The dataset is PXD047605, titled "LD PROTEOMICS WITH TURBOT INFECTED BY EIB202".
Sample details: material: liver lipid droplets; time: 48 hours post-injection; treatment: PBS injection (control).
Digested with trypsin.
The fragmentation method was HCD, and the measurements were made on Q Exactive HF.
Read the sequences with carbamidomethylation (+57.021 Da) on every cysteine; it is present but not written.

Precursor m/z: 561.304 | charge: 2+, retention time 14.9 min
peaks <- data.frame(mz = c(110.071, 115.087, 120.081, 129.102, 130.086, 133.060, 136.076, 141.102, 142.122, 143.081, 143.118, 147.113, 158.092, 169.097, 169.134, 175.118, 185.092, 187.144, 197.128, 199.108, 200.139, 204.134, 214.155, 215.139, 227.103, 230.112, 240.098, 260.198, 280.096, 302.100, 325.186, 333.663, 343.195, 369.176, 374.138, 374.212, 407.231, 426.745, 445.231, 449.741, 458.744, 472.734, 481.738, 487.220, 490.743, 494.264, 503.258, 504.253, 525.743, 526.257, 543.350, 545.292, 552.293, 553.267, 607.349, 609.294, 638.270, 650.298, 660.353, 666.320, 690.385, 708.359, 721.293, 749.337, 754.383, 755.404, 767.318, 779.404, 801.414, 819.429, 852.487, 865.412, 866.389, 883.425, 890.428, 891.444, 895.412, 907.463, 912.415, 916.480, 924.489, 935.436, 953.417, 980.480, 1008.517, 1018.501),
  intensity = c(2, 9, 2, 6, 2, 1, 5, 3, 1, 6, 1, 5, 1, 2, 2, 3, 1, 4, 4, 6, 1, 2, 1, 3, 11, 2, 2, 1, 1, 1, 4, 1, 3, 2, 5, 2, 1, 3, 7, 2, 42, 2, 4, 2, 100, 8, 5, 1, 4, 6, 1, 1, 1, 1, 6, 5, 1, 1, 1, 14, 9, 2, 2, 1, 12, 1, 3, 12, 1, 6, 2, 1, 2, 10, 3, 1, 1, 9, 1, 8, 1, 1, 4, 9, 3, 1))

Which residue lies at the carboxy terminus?
R (arginine).

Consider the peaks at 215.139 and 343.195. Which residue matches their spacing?
Gap: 128.056 | Match: glutamine (Q) | Residue mass: 128.059

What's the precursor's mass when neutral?
Applying (m/z − 1.00728) × 2 yields 1120.593 Da.

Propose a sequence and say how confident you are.
LTQLYEQAR
Confidence: very likely, 85%
Other possibilities: something unlisted, long shot, 15%

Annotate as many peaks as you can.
{"136.076": "Imm-Y", "158.092": "y1-NH3", "175.118": "y1", "187.144": "a2", "197.128": "b2-H2O", "215.139": "b2", "325.186": "b3-H2O", "333.663": "y5^2", "343.195": "b3", "374.212": "y3", "445.231": "y7-H2O^2", "503.258": "y4", "552.293": "prec-H2O^2", "666.320": "y5", "779.404": "y6", "890.428": "y7-NH3", "907.463": "y7", "1008.517": "y8"}
Looks chimeric with: AAPEM[Oxidation]ISM[Oxidation]LK (2+), giving b2 143.081, y1 147.113, y2 260.198, b4 369.176, y3 407.231, y4 494.264, y5 607.349, y6 754.383, y7 883.425, y8 980.480